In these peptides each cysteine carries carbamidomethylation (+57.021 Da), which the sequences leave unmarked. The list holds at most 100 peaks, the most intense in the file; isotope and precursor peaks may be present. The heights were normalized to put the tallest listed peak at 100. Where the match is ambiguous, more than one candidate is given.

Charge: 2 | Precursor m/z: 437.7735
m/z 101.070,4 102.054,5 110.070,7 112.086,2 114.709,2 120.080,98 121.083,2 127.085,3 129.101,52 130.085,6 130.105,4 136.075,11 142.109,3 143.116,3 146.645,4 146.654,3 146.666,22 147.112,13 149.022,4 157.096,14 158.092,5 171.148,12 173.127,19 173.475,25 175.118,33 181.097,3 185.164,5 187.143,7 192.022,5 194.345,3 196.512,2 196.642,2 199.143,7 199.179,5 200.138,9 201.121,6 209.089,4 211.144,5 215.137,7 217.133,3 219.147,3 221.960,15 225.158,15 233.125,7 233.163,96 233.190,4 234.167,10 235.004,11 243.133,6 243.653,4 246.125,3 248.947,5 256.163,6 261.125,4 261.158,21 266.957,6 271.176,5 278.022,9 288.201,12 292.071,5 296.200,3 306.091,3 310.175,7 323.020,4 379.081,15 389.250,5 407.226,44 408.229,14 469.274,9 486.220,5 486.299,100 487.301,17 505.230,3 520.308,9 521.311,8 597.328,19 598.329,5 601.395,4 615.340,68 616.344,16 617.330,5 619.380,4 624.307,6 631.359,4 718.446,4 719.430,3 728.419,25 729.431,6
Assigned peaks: 147.112: y1+ +K, 310.175: y2+ +Y, 407.226: y3+ +P, 520.308: y4+ +I, 619.380: y5+ +V, 718.446: y6+ +V, 157.096: b2+ +GV, 256.163: b3+ +V, 728.419: b7+, 130.085: y1-NH3+, 129.101: a2+, 136.075: imm(Y), 130.105: a2+ isotope, 408.229: y3+ isotope
Peptide call: GVVVIPYK
Reliability: near certain, 99%
Molecular formula: C43H71N9O10; Precursor mass error: +0.1 ppm; Matched intensity: 20%; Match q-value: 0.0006; Neutral mass: 873.532 Da

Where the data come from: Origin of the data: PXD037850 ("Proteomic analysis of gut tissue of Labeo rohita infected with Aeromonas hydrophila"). Organism(s): Labeo rohita. Sample conditions: material: intestine tissue; treatment: vehicle (PBS injection); time: 48 hours post infection. For digestion, trypsin was used. The measurements used Orbitrap Fusion as the mass spectrometer and HCD for fragmentation.